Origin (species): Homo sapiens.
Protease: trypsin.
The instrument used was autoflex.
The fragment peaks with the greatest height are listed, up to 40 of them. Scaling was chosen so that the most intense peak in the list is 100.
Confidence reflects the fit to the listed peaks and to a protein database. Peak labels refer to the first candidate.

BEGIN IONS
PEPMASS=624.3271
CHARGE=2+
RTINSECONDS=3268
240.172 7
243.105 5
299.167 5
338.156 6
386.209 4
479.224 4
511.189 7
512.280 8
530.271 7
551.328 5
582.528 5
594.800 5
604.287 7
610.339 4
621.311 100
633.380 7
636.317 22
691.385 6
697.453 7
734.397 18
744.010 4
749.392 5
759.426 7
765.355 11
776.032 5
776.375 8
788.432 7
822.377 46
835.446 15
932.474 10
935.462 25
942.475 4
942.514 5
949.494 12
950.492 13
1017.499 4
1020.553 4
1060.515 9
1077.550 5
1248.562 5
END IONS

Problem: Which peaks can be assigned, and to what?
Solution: 621.311 is y4, 734.397 is y5, 835.446 is y6, 949.494 is y7, 1077.550 is y8, 299.167 is b3, 604.287 is y4-NH3, 932.474 is y7-NH3, 1060.515 is y8-NH3, 530.271 is y8-H2O++, 950.492 is y7 iso1

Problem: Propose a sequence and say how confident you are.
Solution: GLQNTIPWYR
Confidence in the match: 99%